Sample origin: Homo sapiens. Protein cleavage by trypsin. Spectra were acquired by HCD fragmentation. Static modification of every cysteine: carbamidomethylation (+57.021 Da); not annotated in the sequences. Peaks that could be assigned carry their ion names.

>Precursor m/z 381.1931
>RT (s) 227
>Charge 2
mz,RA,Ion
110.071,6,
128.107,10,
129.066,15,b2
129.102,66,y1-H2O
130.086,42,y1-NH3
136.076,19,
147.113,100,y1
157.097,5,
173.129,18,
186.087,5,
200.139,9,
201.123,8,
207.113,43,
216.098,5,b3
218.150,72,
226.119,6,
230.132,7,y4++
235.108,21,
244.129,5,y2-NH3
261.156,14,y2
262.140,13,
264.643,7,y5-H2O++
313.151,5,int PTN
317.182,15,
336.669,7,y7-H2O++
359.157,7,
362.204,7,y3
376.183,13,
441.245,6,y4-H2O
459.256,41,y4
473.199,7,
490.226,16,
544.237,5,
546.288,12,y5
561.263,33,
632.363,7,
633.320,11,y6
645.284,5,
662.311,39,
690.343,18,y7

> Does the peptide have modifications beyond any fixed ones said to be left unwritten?
None.

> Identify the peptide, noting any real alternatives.
AGSSPTNK [99%]
Looks chimeric with: VTANNDK, charge 2, m/z 381.19; its peaks: b2 201.123, y2 262.140, y3 376.183, y4 490.226, y5 561.263, y6 662.311